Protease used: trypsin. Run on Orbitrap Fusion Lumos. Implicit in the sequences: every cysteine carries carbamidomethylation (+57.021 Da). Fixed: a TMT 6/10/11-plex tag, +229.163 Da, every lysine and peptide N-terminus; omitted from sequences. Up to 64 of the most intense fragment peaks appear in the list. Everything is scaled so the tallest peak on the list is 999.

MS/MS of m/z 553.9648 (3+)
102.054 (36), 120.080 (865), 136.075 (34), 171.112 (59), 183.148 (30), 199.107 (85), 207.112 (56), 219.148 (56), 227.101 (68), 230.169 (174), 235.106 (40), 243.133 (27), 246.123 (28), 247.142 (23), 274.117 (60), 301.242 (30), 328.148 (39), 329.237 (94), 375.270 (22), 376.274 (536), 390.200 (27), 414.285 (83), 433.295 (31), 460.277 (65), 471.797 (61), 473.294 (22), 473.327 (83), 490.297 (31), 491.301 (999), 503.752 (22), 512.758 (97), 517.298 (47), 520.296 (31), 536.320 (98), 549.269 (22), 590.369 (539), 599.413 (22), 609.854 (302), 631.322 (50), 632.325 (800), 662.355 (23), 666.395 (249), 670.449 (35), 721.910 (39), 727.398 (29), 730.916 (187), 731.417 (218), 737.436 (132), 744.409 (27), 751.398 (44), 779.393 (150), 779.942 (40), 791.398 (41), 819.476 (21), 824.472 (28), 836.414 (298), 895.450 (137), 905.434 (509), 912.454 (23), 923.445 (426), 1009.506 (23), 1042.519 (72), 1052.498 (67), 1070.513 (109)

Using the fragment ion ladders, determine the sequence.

The neutral mass of the precursor (m/z 553.9648, 3+) is 1658.873 Da.

From a start of water plus a proton (19.018), the y ions read from the C-terminal end:
y1 376.274: +357.256 = K(+229.16)
y2 491.301: +115.027 = D
y3 590.369: +99.068 = V
y4 737.436: +147.067 = F
y5 824.472: +87.036 = S
Step from the final y ion to the whole peptide (MH+): 835.41 = a gap, left open

b ladder from the N-terminus, baseline proton = 1.007:
b1 329.237: +328.230 = V with the terminal +229.16
b2 460.277: +131.040 = M
b3 517.298: +57.021 = G
b4 632.325: +115.027 = D
b5 779.393: +147.068 = F
b6 836.414: +57.021 = G
b7 923.445: +87.031 = S
b8 1070.513: +147.068 = F
Gap from the last b ion to MH+ - H2O: 571.36 = a gap, left open

This spectrum was matched to VMGDFGSFVDK, which has a computed mass of 1658.874 Da.

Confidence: 0.99
Assignments: 120.08 (imm. F), 207.11 (internal SF-CO), 219.15 (internal FV-CO), 230.17 (whole tag), 235.11 (internal SF), 247.14 (internal FV), 301.24 (a1), 329.24 (b1), 376.27 (y1), 460.28 (b2), 473.29 (y2-H2O), 491.30 (y2), 517.30 (b3), 590.37 (y3), 632.33 (b4), 737.44 (y4), 751.40 (a5), 779.39 (b5), 824.47 (y5), 836.41 (b6), 895.45 (a7), 905.43 (b7-H2O), 923.45 (b7), 1042.52 (a8), 1052.50 (b8-H2O), 1070.51 (b8)